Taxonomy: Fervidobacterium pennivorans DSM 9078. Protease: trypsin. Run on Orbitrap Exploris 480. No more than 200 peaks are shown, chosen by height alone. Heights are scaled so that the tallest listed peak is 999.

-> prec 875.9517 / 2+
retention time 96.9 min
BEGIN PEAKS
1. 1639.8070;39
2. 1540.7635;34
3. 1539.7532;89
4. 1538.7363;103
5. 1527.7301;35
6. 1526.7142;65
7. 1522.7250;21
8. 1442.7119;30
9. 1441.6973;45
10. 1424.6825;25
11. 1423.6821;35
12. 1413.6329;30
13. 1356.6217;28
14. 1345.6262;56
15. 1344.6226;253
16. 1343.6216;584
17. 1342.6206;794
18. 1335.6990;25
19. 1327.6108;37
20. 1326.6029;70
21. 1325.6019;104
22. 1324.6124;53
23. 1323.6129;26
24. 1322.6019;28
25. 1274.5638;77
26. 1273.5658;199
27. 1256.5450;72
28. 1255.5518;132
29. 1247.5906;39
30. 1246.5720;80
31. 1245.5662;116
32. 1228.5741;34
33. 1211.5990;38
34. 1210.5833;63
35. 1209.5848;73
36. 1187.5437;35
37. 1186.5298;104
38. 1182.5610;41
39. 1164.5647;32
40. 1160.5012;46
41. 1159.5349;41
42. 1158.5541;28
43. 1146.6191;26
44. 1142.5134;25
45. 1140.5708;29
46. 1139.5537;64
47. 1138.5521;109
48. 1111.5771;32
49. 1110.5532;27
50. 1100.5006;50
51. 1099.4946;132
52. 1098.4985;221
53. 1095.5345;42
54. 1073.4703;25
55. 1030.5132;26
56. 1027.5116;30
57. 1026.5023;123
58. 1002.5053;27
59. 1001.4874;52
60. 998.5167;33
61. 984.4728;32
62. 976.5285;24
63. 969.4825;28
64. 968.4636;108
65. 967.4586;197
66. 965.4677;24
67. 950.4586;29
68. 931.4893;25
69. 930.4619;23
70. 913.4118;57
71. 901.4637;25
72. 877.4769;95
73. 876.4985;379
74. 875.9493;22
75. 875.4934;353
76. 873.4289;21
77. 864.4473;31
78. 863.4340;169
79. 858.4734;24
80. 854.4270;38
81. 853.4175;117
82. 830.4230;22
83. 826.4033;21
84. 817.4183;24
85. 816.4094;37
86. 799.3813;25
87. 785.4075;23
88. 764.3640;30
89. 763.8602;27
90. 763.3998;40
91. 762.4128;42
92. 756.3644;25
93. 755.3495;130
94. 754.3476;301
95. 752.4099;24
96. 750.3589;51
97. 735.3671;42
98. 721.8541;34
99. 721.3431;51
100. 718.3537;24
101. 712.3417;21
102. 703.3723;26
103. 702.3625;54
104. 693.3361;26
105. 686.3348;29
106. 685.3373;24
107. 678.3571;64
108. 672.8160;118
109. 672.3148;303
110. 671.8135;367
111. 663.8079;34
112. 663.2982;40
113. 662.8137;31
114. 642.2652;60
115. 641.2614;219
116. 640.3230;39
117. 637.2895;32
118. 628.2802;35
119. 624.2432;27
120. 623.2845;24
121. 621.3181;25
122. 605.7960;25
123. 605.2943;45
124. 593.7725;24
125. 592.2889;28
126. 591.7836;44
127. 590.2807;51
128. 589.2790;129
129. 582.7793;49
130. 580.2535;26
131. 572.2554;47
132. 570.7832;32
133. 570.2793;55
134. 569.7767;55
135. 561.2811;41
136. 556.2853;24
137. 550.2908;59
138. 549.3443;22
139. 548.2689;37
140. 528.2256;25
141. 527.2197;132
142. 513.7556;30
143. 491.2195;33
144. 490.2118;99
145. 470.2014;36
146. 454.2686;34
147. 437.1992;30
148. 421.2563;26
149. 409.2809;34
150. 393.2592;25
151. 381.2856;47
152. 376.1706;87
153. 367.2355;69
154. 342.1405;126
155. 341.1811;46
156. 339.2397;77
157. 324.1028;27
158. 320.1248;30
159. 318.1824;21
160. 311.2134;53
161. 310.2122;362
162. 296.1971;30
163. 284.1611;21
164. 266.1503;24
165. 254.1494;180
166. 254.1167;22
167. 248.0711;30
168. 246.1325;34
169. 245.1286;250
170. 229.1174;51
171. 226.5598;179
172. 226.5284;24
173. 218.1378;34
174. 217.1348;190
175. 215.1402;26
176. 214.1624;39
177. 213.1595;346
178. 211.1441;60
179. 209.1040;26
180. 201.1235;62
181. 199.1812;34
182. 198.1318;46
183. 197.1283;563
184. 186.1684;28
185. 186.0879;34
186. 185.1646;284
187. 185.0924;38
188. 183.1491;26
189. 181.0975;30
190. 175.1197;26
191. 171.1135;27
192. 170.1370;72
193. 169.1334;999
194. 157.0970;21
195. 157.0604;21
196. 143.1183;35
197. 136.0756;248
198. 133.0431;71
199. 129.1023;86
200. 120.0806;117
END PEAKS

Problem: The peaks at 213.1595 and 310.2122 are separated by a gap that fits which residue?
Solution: Here the gap is 97.0527, a match for proline (P) with its residue mass of 97.0528.

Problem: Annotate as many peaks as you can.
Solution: 342.14 is y3 +HAD, 470.20 is y5 +GA, 527.22 is y6 +G, 641.26 is y7 +N, 754.35 is y8 +I, 853.42 is y9 +V, 967.46 is y10 +N, 1098.50 is y11 +M, 1245.57 is y12 +F, 623.28 is y12++, 1342.62 is y13 +P, 671.81 is y13++, 1441.70 is y14 +V, 721.34 is y14++, 1538.74 is y15 +P, 213.16 is b2 +VL, 310.21 is b3 +P, 409.28 is b4 +V, 1324.61 is y13-H2O, 1325.60 is y13-NH3, 662.81 is y13-H2O++, 663.30 is y13-NH3++, 1423.68 is y14-H2O, 712.34 is y14-H2O++, 185.16 is a2, 381.29 is a4, 875.95 is precursor++, 186.09 is GGA internal, 376.17 is PFM internal, 490.21 is PFMN internal, 589.28 is PFMNV internal, 686.33 is PVPFMN internal, 702.36 is PFMNVI internal, 120.08 is immonium F, 186.17 is a2 isotope, 214.16 is b2 isotope, 311.21 is b3 isotope, 491.22 is PFMN internal isotope, 528.23 is y6 isotope, 590.28 is PFMNV internal isotope, 642.27 is y7 isotope, 672.31 is y13++ isotope, 672.82 is y13++ 2nd isotope, 703.37 is PFMNVI internal isotope, 755.35 is y8 isotope, 854.43 is y9 isotope, 968.46 is y10 isotope, 1099.49 is y11 isotope, 1100.50 is y11 2nd isotope, 1246.57 is y12 isotope, 1326.60 is y13-NH3 isotope, 1327.61 is y13-NH3 2nd isotope, 1343.62 is y13 isotope, 1344.62 is y13 2nd isotope, 1345.63 is y13 3rd isotope, 1424.68 is y14-H2O isotope, 1442.71 is y14 isotope

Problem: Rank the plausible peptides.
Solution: VLPVPFMNVINGGAHAD, very high